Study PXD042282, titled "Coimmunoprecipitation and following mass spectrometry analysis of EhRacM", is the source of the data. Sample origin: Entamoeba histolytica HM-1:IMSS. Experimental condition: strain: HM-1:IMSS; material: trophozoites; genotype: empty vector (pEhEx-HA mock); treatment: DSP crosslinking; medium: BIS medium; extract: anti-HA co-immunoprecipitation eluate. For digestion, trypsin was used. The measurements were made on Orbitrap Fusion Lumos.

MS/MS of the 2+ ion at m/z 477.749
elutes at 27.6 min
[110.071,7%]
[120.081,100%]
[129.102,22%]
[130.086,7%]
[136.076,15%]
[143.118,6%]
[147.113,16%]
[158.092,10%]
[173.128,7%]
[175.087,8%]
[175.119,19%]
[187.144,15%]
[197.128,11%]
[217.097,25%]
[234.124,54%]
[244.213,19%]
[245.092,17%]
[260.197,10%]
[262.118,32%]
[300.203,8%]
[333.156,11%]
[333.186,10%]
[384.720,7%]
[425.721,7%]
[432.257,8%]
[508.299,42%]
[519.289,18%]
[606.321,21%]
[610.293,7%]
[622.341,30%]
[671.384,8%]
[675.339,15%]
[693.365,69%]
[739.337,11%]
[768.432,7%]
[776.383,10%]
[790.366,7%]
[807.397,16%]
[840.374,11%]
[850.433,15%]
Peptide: NFANPHVR
Conf.: 99%
Molecular formula: C42H63N15O11 | Theoretical neutral mass: 953.4831 Da | Share of listed intensity explained: 44% | Precursor neutral mass: 953.483 Da | Order not shown by the fragments: N1-F2, P5-V7
Fragment assignments:
[110.071,7%] [imm H]
[120.081,100%] [imm F]
[129.102,22%] [unassigned]
[130.086,7%] [unassigned]
[136.076,15%] [unassigned]
[143.118,6%] [unassigned]
[147.113,16%] [unassigned]
[158.092,10%] [y1-NH3]
[173.128,7%] [unassigned]
[175.087,8%] [unassigned]
[175.119,19%] [y1]
[187.144,15%] [unassigned]
[197.128,11%] [unassigned]
[217.097,25%] [unassigned]
[234.124,54%] [a2]
[244.213,19%] [unassigned]
[245.092,17%] [b2-NH3]
[260.197,10%] [unassigned]
[262.118,32%] [b2]
[300.203,8%] [unassigned]
[333.156,11%] [b3]
[333.186,10%] [unassigned]
[384.720,7%] [unassigned]
[425.721,7%] [unassigned]
[432.257,8%] [unassigned]
[508.299,42%] [y4]
[519.289,18%] [unassigned]
[606.321,21%] [unassigned]
[610.293,7%] [unassigned]
[622.341,30%] [y5]
[671.384,8%] [unassigned]
[675.339,15%] [unassigned]
[693.365,69%] [unassigned]
[739.337,11%] [unassigned]
[768.432,7%] [unassigned]
[776.383,10%] [unassigned]
[790.366,7%] [unassigned]
[807.397,16%] [unassigned]
[840.374,11%] [unassigned]
[850.433,15%] [unassigned]